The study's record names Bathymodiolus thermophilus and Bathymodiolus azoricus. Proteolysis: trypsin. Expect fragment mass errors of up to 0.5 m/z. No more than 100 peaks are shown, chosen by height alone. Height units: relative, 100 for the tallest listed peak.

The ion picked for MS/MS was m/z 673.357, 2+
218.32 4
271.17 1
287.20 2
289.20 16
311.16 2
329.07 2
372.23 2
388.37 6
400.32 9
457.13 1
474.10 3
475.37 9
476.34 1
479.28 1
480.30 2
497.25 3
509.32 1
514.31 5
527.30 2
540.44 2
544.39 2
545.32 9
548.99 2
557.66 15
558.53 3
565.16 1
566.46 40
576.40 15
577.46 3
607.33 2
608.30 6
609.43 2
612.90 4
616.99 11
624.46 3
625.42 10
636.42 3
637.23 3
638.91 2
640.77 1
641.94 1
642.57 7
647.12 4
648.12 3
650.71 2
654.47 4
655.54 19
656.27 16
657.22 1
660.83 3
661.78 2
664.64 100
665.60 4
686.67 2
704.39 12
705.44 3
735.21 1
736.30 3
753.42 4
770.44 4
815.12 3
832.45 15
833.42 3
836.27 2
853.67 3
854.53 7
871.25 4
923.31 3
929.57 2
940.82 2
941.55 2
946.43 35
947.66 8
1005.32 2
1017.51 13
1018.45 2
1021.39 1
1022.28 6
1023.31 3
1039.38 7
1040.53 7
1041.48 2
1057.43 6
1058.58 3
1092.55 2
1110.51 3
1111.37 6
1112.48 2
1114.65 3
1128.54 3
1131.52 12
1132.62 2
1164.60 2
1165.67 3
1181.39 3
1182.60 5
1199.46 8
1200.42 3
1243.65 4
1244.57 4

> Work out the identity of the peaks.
[(218.32, "y2"), (289.20, "y3"), (311.16, "b3-H2O"), (388.37, "y4"), (400.32, "b4"), (475.37, "y5"), (476.34, "y5 M+1"), (497.25, "b5-NH3"), (514.31, "b5"), (566.46, "y11^2+"), (576.40, "y6"), (577.46, "y6 M+1"), (616.99, "y12^2+"), (625.42, "b6-NH3"), (664.64, "precursor-H2O^2+"), (704.39, "y7"), (705.44, "y7 M+1"), (753.42, "b7-NH3"), (770.44, "b7"), (832.45, "y8"), (833.42, "y8 M+1"), (854.53, "b8-NH3"), (946.43, "y9"), (1017.51, "y10"), (1018.45, "y10 M+1"), (1040.53, "b10-NH3"), (1041.48, "b10-NH3 M+1"), (1057.43, "b10"), (1058.58, "b10 M+1"), (1110.51, "b11-H2O"), (1128.54, "b11"), (1131.52, "y11"), (1132.62, "y11 M+1"), (1182.60, "b12-NH3"), (1199.46, "b12"), (1200.42, "b12 M+1")]

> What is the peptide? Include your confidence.
#1 LTNANQQTSVAAK [99%]

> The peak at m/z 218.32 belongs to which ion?
The ion at m/z 218.32 is y2, corresponding to the last 2 residues (AK), charge 1+.

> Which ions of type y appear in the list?
y2, y3, y4, y5, y6, y7, y8, y9, y10, y11 and y12.

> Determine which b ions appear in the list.
b4, b5, b7, b10, b11 and b12.